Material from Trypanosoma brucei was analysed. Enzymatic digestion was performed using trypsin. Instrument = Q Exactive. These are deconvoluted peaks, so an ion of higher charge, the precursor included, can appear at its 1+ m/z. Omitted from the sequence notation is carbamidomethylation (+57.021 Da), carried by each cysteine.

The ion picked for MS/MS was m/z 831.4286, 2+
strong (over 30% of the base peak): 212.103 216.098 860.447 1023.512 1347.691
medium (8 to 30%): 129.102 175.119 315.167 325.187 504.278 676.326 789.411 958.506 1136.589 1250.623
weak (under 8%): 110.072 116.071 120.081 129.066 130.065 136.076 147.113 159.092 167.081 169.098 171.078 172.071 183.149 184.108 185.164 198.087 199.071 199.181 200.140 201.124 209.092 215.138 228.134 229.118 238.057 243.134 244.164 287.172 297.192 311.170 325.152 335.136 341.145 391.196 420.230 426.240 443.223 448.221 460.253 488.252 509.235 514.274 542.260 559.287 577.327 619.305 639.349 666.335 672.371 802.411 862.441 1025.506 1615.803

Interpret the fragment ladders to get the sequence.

Precursor m/z = 831.4286, charge = 2+, neutral mass = 1660.843 Da.

With water plus a proton (19.018) as the starting point, the y ladder from the C-terminus reads:
y1 175.119: +156.101 = R
y3 391.196: +216.077 = perhaps D + T, or E + S (order unknown)
y4 504.278: +113.082 = L/I
y5 619.305: +115.027 = D
y6 676.326: +57.021 = G
y7 789.411: +113.085 = L/I
y8 860.447: +71.036 = A
y9 1023.512: +163.065 = Y
y10 1136.589: +113.077 = L/I
y12 1347.691: +211.102 = perhaps N + P (order unknown)
MH+ exceeds the last y ion by 314.16, corresponding to perhaps K + W (order unknown)

The b series is read from the N-terminus and starts from a proton (1.007):
b2 216.098: +215.091 = perhaps N + T, or Q + S (order unknown)
b3 315.167: +99.069 = V
b 639.349: +324.182 = an open gap
b 802.411: +163.062 = Y

What the steps support is [215.091 Da]V[211.102 Da]LYALGDL[216.077 Da]R; they leave the rest open. Read L as L or I.

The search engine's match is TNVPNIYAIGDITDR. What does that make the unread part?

- TN: calculated 215.091, observed 215.091
- PN: calculated 211.096, observed 211.102
- TD: calculated 216.075, observed 216.077
Total: 1660.842 Da calculated, 1660.843 Da from the precursor.

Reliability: 0.99
Annotation: y1 175.119, y3 391.196, y4 504.278, y5 619.305, y6 676.326, y7 789.411, y8 860.447, y9 1023.512, y10 1136.589, y12 1347.691, b2 216.098, b3 315.167, b6 639.349, b7 802.411, b2-18 198.087, b2-17 199.071, b5-17 509.235, a3 287.172, internal-PN-28 184.108, internal-NI-28 200.140, internal-DI-28 201.124, internal-PN 212.103, internal-IT 215.138, internal-NI 228.134, internal-DI 229.118, internal-NVP 311.170, internal-PNI 325.187, internal-PNIY 488.252, internal-PNIYA 559.287, internal-PNIYAI 672.371, imm Y 136.076